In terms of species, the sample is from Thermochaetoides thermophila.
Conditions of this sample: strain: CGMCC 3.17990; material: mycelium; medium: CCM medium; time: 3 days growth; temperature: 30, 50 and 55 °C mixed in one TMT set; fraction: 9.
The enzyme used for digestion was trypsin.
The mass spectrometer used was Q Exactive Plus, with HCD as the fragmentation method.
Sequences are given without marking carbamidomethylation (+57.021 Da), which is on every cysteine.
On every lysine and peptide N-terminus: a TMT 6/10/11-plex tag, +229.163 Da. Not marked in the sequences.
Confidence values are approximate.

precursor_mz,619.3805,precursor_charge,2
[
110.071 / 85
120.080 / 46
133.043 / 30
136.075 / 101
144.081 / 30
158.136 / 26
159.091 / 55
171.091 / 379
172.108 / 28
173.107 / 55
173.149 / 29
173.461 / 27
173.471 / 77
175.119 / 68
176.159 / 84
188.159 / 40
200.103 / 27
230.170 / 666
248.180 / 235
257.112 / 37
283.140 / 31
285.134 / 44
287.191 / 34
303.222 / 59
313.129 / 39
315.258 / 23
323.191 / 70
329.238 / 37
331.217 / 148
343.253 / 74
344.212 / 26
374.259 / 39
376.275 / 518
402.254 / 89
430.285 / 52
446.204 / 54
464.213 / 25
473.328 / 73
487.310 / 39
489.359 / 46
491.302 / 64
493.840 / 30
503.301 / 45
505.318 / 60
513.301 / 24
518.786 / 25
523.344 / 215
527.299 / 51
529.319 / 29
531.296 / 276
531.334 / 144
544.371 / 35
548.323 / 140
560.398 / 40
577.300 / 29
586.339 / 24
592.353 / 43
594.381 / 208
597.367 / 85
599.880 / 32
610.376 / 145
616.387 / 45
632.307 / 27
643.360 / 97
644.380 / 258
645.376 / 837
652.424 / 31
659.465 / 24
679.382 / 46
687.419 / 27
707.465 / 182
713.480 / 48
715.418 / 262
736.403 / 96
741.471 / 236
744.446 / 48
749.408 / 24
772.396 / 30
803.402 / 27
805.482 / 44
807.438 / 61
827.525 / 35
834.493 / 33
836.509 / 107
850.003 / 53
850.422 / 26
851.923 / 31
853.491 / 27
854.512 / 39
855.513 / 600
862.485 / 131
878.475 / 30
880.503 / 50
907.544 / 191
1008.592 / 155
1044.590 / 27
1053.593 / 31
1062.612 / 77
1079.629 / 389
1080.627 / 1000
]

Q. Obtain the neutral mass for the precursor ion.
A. 1236.746 Da; that is (m/z − 1.00728) times 2.

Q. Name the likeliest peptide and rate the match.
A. TAELAFK, high, 99%

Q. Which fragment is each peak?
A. 376.275 (y1 +K); 523.344 (y2 +F); 594.381 (y3 +A); 707.465 (y4 +L); 836.509 (y5 +E); 907.544 (y6 +A); 331.217 (b1 +T); 402.254 (b2 +A); 531.296 (b3 +E); 644.380 (b4 +L); 715.418 (b5 +A); 862.485 (b6 +F); 303.222 (a1); 374.259 (a2); 503.301 (a3); 616.387 (a4); 687.419 (a5); 834.493 (a6); 610.376 (prec-H2O^2); 120.080 (imm. F); 230.170 (cleaved tag)

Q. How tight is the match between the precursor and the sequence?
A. -1.6 ppm, based on a calculated m/z of 619.3815.

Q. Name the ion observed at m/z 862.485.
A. m/z 862.485 is assigned as b6, that is, the first 6 residues (TAELAF), charge 1+.

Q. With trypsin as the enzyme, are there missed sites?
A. Missed sites: 0.

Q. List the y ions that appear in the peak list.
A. y1, y2, y3, y4, y5 and y6.